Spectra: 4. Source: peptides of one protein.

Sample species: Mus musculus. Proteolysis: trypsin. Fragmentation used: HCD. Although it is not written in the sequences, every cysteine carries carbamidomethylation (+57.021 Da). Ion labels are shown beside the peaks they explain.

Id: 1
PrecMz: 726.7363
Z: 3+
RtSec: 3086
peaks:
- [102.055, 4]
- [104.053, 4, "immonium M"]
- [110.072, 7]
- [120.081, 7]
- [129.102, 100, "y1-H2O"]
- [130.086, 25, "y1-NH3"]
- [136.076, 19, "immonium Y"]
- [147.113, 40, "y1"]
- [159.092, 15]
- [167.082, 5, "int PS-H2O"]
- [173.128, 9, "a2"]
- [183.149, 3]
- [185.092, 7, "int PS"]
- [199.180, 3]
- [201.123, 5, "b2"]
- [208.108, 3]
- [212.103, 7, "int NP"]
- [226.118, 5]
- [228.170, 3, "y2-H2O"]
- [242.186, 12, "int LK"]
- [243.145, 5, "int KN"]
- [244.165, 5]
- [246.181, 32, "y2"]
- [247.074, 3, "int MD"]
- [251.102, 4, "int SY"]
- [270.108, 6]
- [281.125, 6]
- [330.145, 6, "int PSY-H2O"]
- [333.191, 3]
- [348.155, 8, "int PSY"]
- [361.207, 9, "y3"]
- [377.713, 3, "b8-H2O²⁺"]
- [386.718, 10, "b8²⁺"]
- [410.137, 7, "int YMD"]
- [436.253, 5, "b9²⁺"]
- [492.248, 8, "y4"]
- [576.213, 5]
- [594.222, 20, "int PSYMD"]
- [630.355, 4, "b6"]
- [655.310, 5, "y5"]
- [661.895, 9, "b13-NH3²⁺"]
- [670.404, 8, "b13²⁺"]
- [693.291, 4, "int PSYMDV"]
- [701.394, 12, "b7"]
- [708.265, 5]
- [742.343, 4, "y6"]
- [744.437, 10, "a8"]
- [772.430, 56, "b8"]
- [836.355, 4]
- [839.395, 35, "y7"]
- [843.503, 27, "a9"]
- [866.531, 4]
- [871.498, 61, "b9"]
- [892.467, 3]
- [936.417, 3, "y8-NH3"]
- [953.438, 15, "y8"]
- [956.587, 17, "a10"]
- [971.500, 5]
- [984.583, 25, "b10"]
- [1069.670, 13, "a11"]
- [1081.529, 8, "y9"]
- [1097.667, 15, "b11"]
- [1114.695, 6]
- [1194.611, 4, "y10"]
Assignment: TVRTTAAAVILKNPSYMDVK, 0.99

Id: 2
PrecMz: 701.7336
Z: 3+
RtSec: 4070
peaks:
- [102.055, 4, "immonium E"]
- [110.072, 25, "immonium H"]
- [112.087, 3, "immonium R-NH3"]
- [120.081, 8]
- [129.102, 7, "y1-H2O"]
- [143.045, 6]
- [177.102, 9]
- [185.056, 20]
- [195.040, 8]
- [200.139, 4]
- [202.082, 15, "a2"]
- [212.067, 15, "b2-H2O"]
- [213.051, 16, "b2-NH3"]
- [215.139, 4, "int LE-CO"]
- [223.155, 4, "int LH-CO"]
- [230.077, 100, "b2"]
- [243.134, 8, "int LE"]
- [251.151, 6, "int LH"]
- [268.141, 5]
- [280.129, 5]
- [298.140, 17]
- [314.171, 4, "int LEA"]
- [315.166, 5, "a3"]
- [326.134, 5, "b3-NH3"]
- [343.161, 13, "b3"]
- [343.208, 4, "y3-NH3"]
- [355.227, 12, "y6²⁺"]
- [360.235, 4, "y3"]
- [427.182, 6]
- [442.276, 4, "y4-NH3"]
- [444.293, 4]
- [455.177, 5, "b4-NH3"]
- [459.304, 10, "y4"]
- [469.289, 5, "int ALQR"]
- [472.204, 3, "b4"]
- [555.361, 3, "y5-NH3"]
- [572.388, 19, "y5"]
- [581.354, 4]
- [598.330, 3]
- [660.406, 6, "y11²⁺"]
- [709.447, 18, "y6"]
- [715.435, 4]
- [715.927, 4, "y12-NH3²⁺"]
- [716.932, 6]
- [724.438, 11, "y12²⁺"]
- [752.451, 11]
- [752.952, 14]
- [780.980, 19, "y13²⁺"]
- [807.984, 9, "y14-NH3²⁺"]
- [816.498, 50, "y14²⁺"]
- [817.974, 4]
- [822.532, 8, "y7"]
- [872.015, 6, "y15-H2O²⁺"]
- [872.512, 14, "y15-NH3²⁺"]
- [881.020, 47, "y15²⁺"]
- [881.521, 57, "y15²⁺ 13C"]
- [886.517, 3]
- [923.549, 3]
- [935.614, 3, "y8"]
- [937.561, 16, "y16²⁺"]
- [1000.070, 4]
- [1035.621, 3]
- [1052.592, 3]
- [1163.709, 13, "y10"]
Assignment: DNLEALQRPMLLHLVRGK, 0.99

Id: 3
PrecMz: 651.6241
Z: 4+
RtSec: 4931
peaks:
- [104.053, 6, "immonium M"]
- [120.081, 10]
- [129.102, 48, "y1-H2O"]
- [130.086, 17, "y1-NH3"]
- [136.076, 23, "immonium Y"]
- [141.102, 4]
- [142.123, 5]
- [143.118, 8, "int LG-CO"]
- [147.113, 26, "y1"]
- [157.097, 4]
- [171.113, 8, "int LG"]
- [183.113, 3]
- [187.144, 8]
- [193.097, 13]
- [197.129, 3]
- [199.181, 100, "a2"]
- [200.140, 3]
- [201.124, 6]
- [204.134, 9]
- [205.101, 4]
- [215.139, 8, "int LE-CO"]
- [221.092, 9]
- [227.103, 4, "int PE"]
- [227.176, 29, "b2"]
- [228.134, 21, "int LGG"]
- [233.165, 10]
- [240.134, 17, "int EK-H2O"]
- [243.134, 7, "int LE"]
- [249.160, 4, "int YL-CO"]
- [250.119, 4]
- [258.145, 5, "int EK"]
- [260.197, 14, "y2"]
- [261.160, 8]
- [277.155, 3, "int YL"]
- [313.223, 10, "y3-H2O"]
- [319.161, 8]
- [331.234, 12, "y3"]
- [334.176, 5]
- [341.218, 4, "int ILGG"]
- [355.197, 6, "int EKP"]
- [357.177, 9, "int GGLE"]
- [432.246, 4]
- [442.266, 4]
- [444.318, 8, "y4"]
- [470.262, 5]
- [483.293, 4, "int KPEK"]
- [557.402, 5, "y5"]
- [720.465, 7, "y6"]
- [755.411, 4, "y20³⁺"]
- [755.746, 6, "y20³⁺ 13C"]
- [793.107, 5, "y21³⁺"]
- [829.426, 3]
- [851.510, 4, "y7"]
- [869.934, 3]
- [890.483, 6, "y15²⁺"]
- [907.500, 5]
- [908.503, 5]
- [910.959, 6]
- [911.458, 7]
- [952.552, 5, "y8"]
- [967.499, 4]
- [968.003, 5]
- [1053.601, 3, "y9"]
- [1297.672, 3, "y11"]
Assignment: LILGGLEKPEKKEDTTMYLLALK, 0.99

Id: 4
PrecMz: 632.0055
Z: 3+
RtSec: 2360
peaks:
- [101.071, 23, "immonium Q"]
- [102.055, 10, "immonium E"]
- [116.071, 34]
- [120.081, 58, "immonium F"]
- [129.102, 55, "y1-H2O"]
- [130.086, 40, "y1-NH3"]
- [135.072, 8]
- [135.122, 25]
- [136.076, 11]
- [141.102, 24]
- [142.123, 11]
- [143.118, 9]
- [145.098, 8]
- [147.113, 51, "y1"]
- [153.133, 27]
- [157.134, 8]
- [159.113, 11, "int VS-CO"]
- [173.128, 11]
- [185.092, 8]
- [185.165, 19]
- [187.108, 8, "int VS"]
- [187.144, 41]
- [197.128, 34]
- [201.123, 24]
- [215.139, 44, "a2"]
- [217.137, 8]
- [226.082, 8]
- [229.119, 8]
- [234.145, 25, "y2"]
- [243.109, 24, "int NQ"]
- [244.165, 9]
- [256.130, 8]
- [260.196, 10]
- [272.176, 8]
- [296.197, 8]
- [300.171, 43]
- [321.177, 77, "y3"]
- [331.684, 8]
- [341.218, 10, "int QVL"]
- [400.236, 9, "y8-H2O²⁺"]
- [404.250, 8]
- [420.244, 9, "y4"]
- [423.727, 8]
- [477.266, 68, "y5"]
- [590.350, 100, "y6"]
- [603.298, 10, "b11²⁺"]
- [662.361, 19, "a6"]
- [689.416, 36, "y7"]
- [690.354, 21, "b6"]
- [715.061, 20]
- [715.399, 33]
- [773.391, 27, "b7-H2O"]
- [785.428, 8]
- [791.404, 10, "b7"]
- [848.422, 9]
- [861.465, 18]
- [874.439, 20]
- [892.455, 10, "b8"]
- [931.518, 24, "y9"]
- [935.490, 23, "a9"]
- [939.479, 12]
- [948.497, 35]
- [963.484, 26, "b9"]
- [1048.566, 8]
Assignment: IERSGFTTANQVLGVSSK, 0.99

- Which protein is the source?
  Microsomal triglyceride transfer protein large subunit (Mttp, O08601).

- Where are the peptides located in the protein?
  DNLEALQRPMLLHLVRGK (114-131), IERSGFTTANQVLGVSSK (196-213), LILGGLEKPEKKEDTTMYLLALK (456-478), TVRTTAAAVILKNPSYMDVK (538-557).

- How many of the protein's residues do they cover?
  79 of 894 amino acid residues (9%).